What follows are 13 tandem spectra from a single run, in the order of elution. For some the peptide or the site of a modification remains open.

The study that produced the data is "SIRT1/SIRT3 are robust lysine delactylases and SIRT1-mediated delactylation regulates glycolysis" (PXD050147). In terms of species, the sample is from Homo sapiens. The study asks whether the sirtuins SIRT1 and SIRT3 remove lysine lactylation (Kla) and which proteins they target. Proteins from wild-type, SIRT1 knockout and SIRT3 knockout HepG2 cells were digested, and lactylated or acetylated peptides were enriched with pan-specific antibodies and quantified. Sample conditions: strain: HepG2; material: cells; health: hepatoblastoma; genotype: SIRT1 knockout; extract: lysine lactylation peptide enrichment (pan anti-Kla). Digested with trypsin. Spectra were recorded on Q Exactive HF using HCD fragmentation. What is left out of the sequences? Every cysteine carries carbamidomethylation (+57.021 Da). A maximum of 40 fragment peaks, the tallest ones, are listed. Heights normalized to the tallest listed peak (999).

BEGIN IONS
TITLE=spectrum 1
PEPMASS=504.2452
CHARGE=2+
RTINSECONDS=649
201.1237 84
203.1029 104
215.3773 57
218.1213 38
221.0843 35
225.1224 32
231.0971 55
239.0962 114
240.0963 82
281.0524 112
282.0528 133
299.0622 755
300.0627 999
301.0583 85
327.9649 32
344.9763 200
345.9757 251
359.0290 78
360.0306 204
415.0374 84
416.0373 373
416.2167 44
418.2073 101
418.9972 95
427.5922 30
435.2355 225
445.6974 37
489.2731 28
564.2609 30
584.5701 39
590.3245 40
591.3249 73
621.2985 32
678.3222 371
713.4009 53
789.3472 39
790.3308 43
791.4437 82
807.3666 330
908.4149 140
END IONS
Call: VTEGGEPYR - high
Chemical formula: C43H66N12O16
Calculated mass: 1006.4720 Da
Error: +3.8 ppm
Species: Homo sapiens
Stretches of unproven order: G5-E6, P7-R9
Identified fragments:
435.24,y3
621.30,y5
678.32,y6
807.37,y7
908.41,y8
201.12,b2
418.21,y3-NH3
789.35,y7-H2O
790.33,y7-NH3

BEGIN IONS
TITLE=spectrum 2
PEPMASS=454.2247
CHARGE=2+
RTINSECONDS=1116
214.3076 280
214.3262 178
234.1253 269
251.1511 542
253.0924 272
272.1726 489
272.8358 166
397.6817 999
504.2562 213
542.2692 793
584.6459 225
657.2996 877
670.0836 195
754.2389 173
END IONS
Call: LHDFGYR - high
Chemical formula: C42H58N12O11
Calculated mass: 906.4348 Da
Error: +0.1 ppm
Species: Homo sapiens
Stretches of unproven order: F4-R7
Identified fragments:
542.27,y4
657.30,y5
397.68,y6++
251.15,b2
253.09,HD internal

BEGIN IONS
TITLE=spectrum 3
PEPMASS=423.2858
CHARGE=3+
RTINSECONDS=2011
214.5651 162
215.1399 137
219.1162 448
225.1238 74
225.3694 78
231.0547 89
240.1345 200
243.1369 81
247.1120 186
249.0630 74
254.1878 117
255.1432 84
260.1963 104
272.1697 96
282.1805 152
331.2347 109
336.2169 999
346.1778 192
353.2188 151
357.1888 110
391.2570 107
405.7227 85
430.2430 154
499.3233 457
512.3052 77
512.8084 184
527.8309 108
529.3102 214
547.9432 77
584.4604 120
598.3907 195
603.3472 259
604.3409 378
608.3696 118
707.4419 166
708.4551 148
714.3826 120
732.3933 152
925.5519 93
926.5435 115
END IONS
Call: not identified

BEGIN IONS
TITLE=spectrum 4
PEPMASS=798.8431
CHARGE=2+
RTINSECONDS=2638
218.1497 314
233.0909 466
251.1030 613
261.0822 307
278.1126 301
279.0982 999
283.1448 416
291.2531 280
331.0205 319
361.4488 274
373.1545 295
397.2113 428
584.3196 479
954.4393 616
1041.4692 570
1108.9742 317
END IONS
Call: YDYNSGEELESYK - high
Chemical formula: C70H97N15O28
Calculated mass: 1595.6627 Da
Error: +5.6 ppm
Species: Homo sapiens
Stretches of unproven order: Y1-D2, Y3-N4, G6-E10, S11-K13
Identified fragments:
397.21,y3
954.44,y8
1041.47,y9
279.10,b2
261.08,b2-H2O
251.10,a2
278.11,YN internal

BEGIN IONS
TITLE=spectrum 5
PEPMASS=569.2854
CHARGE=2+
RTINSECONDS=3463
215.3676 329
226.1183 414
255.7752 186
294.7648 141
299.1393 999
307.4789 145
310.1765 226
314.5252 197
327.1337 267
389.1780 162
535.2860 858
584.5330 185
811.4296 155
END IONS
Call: YYYIPQYK - moderate
Identified fragments:
310.18,y2
535.29,y4
811.43,y6
327.13,b2
299.14,a2
226.12,PQ internal

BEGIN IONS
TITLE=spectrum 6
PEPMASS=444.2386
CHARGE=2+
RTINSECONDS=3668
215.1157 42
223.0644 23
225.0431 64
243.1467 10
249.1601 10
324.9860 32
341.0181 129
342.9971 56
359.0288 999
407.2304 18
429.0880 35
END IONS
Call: LYGFPYK - very low
Identified fragments:
407.23,y3
249.16,a2

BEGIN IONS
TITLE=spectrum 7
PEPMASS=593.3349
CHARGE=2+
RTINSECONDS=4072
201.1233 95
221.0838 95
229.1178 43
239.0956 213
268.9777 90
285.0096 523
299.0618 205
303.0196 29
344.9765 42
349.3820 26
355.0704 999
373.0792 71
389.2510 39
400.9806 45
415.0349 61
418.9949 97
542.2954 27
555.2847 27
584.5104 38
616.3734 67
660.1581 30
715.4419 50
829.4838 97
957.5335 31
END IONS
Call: DLQNVNITLR - high
Chemical formula: C50H88N16O17
Calculated mass: 1184.6513 Da
Error: +3.3 ppm
Species: Homo sapiens
Stretches of unproven order: D1-L2, N6-I7, T8-R10
Identified fragments:
389.25,y3
616.37,y5
715.44,y6
829.48,y7
957.53,y8
229.12,b2
201.12,a2

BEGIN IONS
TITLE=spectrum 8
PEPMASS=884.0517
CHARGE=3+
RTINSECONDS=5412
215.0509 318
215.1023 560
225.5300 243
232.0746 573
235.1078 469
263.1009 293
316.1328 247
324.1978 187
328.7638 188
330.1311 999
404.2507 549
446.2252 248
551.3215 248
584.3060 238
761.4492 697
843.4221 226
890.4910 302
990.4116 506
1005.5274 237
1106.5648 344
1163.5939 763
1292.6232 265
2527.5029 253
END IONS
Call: unknown

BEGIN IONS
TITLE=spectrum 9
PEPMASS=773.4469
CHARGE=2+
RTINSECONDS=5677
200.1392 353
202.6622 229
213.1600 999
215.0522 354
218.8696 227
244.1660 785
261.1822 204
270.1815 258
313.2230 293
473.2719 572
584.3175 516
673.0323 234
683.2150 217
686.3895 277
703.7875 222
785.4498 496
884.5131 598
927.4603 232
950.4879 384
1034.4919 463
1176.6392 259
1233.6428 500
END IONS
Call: AKIGLIQFCLSAPK - high
Chemical formula: C71H120N18O18S
Calculated mass: 1544.8749 Da
Error: +2.8 ppm
Species: Homo sapiens
Stretches of unproven order: A1-K2, Q7-A12, P13-K14
Identified fragments:
244.17,y2
950.49,y8
1176.64,y10
1233.64,y11
200.14,b2
313.22,b3

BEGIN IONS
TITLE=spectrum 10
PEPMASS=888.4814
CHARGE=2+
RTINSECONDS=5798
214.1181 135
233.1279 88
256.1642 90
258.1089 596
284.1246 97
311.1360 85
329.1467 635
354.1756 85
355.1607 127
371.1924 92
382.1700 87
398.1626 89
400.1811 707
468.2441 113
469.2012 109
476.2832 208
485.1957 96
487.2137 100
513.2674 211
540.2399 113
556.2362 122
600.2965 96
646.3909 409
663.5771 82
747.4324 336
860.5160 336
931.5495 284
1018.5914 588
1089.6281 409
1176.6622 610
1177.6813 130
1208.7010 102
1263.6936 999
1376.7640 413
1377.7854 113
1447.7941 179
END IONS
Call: unassigned

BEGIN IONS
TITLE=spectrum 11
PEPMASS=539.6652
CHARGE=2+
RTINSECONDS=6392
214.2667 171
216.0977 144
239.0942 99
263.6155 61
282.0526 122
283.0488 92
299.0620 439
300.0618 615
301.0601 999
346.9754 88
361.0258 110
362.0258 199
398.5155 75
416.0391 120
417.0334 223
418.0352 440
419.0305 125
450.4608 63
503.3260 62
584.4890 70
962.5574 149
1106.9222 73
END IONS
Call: no reliable match

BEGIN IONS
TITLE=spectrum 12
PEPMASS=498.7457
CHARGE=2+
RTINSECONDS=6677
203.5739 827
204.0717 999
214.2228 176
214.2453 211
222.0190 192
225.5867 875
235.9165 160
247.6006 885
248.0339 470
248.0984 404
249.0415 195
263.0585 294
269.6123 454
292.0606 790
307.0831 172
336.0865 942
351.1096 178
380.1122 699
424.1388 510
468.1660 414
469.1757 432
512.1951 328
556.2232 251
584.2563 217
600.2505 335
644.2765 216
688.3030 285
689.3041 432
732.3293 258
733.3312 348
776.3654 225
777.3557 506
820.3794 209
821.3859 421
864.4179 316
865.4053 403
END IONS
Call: none found

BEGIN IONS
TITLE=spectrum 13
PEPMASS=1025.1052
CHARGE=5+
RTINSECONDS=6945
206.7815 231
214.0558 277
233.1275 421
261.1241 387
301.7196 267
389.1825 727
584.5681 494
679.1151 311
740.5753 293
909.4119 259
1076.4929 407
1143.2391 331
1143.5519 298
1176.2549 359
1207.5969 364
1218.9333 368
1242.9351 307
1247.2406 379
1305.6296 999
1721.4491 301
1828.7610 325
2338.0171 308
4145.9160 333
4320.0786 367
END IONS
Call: no reliable match